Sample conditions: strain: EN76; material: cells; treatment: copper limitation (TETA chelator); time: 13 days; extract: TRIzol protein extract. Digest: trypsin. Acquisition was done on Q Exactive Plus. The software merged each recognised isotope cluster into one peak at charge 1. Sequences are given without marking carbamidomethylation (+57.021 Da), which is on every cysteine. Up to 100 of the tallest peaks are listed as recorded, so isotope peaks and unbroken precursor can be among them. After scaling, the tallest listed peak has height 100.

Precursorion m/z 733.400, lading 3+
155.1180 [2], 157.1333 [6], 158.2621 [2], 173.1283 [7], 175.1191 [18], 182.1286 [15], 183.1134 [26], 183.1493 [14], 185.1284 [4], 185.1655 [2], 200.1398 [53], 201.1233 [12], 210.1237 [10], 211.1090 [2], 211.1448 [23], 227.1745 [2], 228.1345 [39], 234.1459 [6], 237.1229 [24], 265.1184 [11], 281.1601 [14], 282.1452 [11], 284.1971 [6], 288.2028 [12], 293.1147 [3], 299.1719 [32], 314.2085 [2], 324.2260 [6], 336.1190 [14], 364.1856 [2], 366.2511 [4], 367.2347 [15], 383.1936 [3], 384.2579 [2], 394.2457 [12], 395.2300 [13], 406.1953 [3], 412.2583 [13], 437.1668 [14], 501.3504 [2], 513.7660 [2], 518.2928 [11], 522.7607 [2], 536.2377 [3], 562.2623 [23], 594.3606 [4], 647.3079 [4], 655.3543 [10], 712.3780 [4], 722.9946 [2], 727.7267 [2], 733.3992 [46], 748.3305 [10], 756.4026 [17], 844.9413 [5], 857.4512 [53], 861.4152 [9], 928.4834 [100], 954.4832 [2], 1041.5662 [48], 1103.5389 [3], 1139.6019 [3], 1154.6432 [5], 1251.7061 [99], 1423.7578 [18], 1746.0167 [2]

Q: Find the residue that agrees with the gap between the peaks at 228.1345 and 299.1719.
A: The separation is 71.0374, consistent with alanine (A) at residue mass 71.0371.

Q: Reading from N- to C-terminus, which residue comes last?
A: Arginine (R)

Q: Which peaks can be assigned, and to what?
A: 928.4834 is y8, 1251.7061 is y11, 857.4512 is y7, 200.1398 is a2, 1041.5662 is y9, 733.3992 is precursor^3, 228.1345 is b2, 299.1719 is b3, 183.1134 is internal VT-H2O, 237.1229 is internal TY-CO, 211.1448 is internal PL, 1423.7578 is y13, 175.1191 is y1, 756.4026 is y6, 336.1190 is internal YGD, 437.1668 is internal TYGD, 281.1601 is b3-H2O, 183.1493 is internal PL-CO, 395.2300 is b4-NH3, 412.2583 is b4, 201.1233 is internal VT, 394.2457 is b4-H2O, 288.2028 is y2, 518.2928 is y4, 265.1184 is internal TY, 282.1452 is b3-NH3, 655.3543 is y5, 210.1237 is b2-H2O, 173.1283 is internal VT-CO, 284.1971 is internal VAL, 324.2260 is internal PLL, 157.1333 is internal AL-CO, 1154.6432 is y10, 594.3606 is b6-H2O, 185.1284 is internal AL, 712.3780 is y13^2, 1139.6019 is b11-H2O, 383.1936 is internal GDPL, 364.1856 is internal VTY, 211.1090 is b2-NH3, 727.7267 is precursor-NH3^3, 227.1745 is internal LL, 384.2579 is a4, 314.2085 is internal LVT

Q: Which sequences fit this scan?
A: QVALVTYGDPLLATTHTELR, probability 0.99

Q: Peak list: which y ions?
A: y1, y2, y4, y5, y6, y7, y8, y9, y10, y11 and y13.

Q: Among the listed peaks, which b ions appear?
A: b2, b3 and b4.